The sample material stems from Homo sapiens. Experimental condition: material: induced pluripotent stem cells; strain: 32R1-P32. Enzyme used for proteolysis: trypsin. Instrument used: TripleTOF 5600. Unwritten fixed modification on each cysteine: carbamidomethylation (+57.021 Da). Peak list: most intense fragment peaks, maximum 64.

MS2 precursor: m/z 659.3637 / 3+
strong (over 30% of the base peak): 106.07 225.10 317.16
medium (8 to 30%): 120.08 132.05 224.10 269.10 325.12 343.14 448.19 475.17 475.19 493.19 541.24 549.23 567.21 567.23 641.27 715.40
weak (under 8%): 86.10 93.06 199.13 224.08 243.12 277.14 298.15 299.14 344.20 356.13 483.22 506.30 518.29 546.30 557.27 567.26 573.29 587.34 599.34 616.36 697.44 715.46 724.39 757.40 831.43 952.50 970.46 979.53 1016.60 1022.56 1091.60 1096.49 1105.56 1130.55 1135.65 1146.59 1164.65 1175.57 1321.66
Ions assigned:
599.34 → y9++
715.40 → b13++
831.43 → y6+
Ranked matches:
#1 MLPRSPPLPRGNLWWR | about even, 60%